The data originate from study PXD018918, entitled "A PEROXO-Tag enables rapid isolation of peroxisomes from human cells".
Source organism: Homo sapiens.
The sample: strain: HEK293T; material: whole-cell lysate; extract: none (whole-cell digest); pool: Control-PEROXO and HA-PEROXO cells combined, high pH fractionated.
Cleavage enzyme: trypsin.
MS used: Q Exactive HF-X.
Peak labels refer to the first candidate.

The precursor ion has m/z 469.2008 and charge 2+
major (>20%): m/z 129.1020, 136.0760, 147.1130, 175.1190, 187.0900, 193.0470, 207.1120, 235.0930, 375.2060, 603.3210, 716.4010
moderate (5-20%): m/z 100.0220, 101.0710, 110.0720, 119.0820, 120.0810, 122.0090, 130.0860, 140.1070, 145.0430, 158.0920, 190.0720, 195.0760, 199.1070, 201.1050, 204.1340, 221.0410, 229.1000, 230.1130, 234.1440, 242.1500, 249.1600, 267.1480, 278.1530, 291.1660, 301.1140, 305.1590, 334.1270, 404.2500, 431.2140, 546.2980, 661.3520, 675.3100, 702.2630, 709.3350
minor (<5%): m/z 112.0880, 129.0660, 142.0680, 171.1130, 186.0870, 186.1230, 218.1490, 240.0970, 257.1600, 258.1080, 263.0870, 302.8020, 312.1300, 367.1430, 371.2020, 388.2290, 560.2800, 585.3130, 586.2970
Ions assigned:
ion	m/z
imm Q	101.07
a1	122.01
y1-H2O	129.10
y1-NH3	130.09
y1	147.11
a2	235.09
b2	263.09
y2	278.15
internal-DGQ	301.11
y3	375.21
y5	560.28
y6	675.31
Call: C[Methylthio]LDGQPMK [confident]
Modifications: methylthio (MMTS) blocking on C1
Molecular formula: C37H64N10O12S3
Calculated mass: 936.3867 Da
Precursor mass error: +0.3 ppm
Intensity explained: 29%
Bonds covered: 5 of 7
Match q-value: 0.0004
From protein: Polymerase delta-interacting protein 3 (POLDIP3, Q9BY77)
Residues: 338-345
Organism: Homo sapiens
Measured neutral mass: 936.387 Da
Order not shown by the fragments: C1-L2, G4-Q5